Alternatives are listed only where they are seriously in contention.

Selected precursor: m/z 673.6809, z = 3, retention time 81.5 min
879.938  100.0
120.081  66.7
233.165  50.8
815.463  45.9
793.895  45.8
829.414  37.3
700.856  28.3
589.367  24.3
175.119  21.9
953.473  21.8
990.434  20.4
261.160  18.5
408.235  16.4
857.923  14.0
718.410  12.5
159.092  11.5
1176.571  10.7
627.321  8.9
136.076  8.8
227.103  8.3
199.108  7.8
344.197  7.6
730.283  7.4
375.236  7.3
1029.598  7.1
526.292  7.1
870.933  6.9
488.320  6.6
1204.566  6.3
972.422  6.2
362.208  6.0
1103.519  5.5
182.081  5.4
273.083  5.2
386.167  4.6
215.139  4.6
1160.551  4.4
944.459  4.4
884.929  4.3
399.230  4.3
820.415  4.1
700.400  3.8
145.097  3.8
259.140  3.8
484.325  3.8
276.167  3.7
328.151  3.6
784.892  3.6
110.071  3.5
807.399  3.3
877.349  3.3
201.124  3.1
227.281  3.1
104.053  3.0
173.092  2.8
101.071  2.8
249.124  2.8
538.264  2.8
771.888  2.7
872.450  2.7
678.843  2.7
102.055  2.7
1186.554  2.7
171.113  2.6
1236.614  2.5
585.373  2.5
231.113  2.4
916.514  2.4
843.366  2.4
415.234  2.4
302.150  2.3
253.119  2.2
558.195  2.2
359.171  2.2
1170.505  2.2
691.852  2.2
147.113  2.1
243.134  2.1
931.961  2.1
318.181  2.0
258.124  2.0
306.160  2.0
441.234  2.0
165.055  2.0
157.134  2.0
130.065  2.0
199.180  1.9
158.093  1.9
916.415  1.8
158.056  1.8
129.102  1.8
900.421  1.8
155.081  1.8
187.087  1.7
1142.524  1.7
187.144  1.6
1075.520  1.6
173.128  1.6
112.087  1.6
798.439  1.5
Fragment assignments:
| m/z | ion |
|---|---|
| 175.119 | y1 +R |
| 276.167 | y2 +T |
| 375.236 | y3 +V |
| 488.320 | y4 +L |
| 589.367 | y5 +T |
| 718.410 | y6 +E |
| 815.463 | y7 +P |
| 408.235 | y7^2+ |
| 916.514 | y8 +T |
| 1029.598 | y9 +L |
| 627.321 | y11^2+ +SD[+21.9819] |
| 700.856 | y12^2+ +F |
| 793.895 | y13^2+ +W |
| 829.414 | y14^2+ +A |
| 879.938 | y15^2+ +T |
| 953.473 | y16^2+ +F |
| 261.160 | b2 +LF |
| 362.208 | b3 +T |
| 990.434 | b8 |
| 1103.519 | b9 +L |
| 1204.566 | b10 +T |
| 158.093 | y1-17 |
| 259.140 | y2-17 |
| 700.400 | y6-18 |
| 798.439 | y7-17 |
| 399.230 | y7-18^2+ |
| 1236.614 | y11-17 |
| 691.852 | y12-18^2+ |
| 784.892 | y13-18^2+ |
| 820.415 | y14-18^2+ |
| 870.933 | y15-18^2+ |
| 944.459 | y16-18^2+ |
| 344.197 | b3-18 |
| 415.234 | b4-18 |
| 972.422 | b8-18 |
| 1186.554 | b10-18 |
| 233.165 | a2 |
| 1075.520 | a9 |
| 1176.571 | a10 |
| 145.097 | internal TA-28 |
| 155.081 | internal TA-18 |
| 171.113 | internal TP-28 |
| 173.092 | internal TA |
| 173.128 | internal VT-28 |
| 187.144 | internal LT-28 |
| 199.108 | internal TP |
| 201.124 | internal VT |
| 215.139 | internal LT |
| 227.103 | internal PE |
| 231.113 | internal FT-18 |
| 249.124 | internal FT |
| 258.124 | internal AW |
| 328.151 | internal TPE |
| 359.171 | internal TAW |
| 441.234 | internal LTPE |
| 558.195 | internal WFSD[+21.9819] |
| 102.055 | E immonium |
| 112.087 | R-17 immonium |
| 120.081 | F immonium |
| 159.092 | W immonium |
Best hit: LFTAWFSDLTPETLVTR with a sodium ion in place of a proton (+21.982 Da) (unlocalised)
Assignment confidence: probable, 90%
Next best: none in contention
Neutral mass: 2018.021 Da

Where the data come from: Cleaved with trypsin. Fragmentation mode: HCD.